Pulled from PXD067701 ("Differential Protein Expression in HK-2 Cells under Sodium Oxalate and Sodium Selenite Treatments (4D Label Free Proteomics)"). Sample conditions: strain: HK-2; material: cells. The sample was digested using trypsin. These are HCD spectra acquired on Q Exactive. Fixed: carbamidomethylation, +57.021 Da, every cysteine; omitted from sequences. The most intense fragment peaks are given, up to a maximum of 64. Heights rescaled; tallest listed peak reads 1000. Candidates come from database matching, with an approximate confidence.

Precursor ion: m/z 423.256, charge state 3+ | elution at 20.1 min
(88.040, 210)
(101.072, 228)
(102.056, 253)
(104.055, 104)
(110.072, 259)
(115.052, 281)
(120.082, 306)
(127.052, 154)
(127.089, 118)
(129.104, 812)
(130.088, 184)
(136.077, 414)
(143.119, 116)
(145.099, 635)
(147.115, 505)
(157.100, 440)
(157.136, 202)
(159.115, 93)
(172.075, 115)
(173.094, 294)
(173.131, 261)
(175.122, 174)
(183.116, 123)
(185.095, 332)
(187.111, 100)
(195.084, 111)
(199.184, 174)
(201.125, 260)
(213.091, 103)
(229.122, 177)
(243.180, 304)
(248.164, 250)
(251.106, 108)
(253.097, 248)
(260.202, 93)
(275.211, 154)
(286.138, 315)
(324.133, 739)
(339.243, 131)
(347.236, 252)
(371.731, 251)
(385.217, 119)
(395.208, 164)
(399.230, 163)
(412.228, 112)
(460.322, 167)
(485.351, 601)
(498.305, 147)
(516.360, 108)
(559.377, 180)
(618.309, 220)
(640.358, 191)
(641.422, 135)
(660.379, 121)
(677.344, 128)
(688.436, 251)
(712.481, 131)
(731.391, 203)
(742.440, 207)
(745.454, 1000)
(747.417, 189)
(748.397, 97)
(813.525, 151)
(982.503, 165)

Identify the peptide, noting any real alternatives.
GGGPSVTAGVPLKK (firm)

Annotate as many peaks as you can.
115.05 (b2); 129.10 (y1-18); 130.09 (y1-17); 147.12 (y1); 172.08 (b3); 243.18 (y4^2); 275.21 (y2); 485.35 (y4); 712.48 (y7); 813.53 (y8)